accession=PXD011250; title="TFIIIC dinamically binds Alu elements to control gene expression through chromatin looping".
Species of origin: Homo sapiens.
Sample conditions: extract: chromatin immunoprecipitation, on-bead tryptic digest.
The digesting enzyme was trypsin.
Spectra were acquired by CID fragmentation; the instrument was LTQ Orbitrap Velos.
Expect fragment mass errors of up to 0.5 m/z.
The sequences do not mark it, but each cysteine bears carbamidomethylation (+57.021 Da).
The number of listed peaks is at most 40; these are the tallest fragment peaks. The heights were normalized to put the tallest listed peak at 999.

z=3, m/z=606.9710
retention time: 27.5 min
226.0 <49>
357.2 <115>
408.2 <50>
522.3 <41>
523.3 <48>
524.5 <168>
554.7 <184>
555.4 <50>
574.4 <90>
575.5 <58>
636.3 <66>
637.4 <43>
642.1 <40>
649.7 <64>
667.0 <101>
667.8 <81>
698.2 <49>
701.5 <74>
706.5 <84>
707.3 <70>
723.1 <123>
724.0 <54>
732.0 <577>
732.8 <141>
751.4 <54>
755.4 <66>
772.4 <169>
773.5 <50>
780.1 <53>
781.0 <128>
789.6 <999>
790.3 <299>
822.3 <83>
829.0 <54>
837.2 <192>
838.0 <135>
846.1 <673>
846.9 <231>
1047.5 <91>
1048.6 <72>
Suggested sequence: KLN(deam)ESQAPKADNNFNK
Confidence: high, 90%
Runners-up: KLNESQ(deam)APKADNNFNK, very low, 10%
The doubt is over which residue is modified.
Formula: C77H123N23O28; Precursor error: +0.2 ppm; Matched intensity: 62%; Bonds covered: 9 of 15; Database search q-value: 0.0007; Organism: Staphylococcus aureus
Fragment assignments for the leading candidate: 357.2 [b3], 408.2 [y3], 522.3 [y4], 524.5 [y9++], 636.3 [y5], 706.5 [b13++], 732.0 [y13++], 751.4 [y6], 755.4 [b7-NH3], 772.4 [b7], 773.5 [b7 13C], 789.6 [y14++], 822.3 [y7], 837.2 [b15++ or y15-H2O++], 846.1 [y15++], 1047.5 [y9], 1048.6 [y9 13C]